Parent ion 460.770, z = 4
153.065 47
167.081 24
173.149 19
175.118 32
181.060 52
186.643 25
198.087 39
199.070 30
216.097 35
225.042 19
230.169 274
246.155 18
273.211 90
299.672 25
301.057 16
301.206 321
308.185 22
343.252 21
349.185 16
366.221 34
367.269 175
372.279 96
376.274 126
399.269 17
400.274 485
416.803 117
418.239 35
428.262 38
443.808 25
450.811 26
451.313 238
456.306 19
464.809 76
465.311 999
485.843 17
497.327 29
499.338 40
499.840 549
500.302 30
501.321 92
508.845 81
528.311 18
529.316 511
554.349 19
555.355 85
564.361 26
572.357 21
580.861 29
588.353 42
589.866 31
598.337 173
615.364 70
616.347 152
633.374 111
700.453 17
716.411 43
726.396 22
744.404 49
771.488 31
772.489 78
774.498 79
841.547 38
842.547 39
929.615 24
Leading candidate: [TMT6plex]-AVESQPS[Phospho]VK[TMT6plex]K[TMT6plex] (99%)
Modifications: a TMT 6/10/11-plex tag on the N-terminus, phosphorylation on S7, a TMT 6/10/11-plex tag on K9 and a TMT 6/10/11-plex tag on K10
Elemental formula: C70[13C]12H142N16[15N]3O25P
Calculated monoisotopic mass: 1839.0476 Da
Explained intensity: 60%
Source protein: Uncharacterized protein (CHLRE_11g477100v5, A0A2K3D8F0)
Protein's organism: Chlamydomonas reinhardtii
Annotated peaks:
499.840  y5-H3PO4++
529.316  b3
400.274  b2
301.206  b1
230.169  tag ion
451.313  y4-H3PO4++
367.269  y2++
598.337  b4-H2O
616.347  b4
376.274  y1
416.803  y3++
372.279  a2
501.321  a3
273.211  a1
744.404  b5
716.411  a5
588.353  a4
198.087  internal-SQ-H2O
216.097  internal-SQ
366.221  y5+++
500.302  y4++
726.396  b5-H2O

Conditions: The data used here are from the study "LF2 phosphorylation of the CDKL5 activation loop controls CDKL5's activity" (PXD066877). The analysed material came from Chlamydomonas reinhardtii. Conditions of this sample: method: TMT 6-plex, Q Exactive Plus. Digestion: trypsin. The spectra were recorded with HCD fragmentation.